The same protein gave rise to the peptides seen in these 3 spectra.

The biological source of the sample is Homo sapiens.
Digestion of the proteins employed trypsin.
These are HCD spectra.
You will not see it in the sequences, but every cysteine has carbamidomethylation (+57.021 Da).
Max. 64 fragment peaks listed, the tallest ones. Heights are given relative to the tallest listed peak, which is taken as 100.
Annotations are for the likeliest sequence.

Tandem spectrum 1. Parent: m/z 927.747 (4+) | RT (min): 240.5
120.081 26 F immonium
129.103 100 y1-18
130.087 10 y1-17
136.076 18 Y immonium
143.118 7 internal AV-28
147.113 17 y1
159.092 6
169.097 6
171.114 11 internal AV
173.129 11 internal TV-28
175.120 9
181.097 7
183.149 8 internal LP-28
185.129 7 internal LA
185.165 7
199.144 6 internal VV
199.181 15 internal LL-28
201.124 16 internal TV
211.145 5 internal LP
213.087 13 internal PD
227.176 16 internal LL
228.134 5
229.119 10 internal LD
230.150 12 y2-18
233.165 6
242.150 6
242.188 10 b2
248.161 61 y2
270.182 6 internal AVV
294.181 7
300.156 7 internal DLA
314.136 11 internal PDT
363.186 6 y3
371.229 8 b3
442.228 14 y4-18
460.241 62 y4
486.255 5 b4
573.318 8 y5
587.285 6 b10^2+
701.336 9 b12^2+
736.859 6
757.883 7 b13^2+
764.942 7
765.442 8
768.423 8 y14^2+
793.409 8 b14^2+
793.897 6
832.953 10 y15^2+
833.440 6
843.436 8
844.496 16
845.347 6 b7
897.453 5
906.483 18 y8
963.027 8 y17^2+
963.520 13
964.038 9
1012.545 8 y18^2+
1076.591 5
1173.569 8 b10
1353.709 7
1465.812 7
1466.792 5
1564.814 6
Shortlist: {"IKEDEDDKTVLDLAVVLFETATLRSGYLLPDTK": "very high, 99%"}

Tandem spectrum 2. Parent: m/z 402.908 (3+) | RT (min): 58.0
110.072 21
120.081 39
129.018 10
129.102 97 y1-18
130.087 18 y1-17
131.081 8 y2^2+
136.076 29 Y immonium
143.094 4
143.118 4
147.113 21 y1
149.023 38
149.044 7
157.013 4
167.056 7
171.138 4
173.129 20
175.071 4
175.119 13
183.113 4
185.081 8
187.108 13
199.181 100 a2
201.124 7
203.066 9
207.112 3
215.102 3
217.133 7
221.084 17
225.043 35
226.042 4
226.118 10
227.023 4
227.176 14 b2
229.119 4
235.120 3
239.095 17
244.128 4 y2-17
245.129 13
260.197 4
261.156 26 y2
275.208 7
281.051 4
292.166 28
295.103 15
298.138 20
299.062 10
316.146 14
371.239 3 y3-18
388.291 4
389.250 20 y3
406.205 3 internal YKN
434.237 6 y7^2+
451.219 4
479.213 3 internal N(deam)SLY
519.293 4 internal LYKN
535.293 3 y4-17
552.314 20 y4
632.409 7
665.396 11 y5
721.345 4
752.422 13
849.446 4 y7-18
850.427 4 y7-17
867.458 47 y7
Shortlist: {"LIIN(deam)SLYKNK": "very high, 99%"}

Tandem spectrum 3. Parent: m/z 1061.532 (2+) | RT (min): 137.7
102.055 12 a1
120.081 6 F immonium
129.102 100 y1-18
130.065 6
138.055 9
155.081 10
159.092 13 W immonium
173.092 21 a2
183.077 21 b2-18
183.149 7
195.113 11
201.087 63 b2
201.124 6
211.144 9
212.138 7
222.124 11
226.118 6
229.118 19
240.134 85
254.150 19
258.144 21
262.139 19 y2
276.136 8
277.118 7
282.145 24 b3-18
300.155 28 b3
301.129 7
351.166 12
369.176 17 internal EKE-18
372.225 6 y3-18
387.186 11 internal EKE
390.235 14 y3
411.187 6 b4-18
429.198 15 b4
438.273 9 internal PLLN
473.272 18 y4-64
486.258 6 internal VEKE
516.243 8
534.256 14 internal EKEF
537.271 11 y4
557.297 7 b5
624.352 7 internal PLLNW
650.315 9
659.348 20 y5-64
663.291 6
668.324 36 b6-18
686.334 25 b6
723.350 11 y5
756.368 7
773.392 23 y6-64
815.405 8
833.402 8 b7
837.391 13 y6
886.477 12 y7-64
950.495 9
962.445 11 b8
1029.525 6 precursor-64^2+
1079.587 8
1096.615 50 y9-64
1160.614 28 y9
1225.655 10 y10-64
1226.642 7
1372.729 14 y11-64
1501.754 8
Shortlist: {"EAVEKEFEPLLNWM(ox)KDK": "very high, 99%"}

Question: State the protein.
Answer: Endoplasmin (HSP90B1, P14625).

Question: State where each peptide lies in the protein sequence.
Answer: LIINSLYKNK (88-97), EAVEKEFEPLLNWMKDK (609-625), IKEDEDDKTVLDLAVVLFETATLRSGYLLPDTK (701-733).

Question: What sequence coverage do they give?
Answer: 60 of 803 residues, which is 7%.